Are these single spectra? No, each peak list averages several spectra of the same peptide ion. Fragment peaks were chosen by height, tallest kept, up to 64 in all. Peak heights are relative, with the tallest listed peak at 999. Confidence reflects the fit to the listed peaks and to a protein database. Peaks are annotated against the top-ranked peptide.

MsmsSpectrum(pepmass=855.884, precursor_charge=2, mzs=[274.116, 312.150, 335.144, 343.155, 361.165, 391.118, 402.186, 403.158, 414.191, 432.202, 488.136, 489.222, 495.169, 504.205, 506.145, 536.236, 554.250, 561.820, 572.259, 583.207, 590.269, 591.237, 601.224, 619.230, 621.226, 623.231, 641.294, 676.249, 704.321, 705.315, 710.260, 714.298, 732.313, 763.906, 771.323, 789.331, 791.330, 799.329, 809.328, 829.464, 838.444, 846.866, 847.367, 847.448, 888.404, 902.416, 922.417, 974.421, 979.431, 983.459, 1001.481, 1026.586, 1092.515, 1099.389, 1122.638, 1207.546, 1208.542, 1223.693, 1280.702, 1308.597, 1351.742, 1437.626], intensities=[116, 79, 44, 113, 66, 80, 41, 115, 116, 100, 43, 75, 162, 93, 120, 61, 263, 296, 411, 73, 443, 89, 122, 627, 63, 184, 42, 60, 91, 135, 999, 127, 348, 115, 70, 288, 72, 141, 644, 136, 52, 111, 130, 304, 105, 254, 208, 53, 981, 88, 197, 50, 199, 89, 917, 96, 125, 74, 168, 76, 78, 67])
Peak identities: b2 = 274.116, y2 = 335.144, internal-C(+57.02)ET = 391.118, b3 = 403.158, y3 = 495.169, b4 = 504.205, internal-C(+57.02)ETD = 506.145, a5 = 591.237, b5-H2O = 601.224, b5 = 619.230, y4 = 623.231, a6 = 704.321, y5 = 710.260, b6-H2O = 714.298, b6 = 732.313, b7-H2O = 771.323, b7 = 789.331, y13 2+ = 799.329, y6 = 809.328, p-H2O 2+ = 846.866, p-NH3 2+ = 847.367, b8 = 902.416, y7 = 922.417, y8 = 979.431, b9 = 1001.481, y9 = 1092.515, y10 = 1207.546, y10 iso1 = 1208.542, y11 = 1308.597, y12 = 1437.626
First choice: IC(+57.02)ETDIGLVSQC(+57.02)C(+57.02)R, probability 99%
Calculated monoisotopic mass: 1709.7535 Da; Share of listed intensity explained: 59%; Bond coverage: 12 of 13; Order not fixed by the main ion series: C13-R14

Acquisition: The material is from Zea mays. Fragmentation used: CID.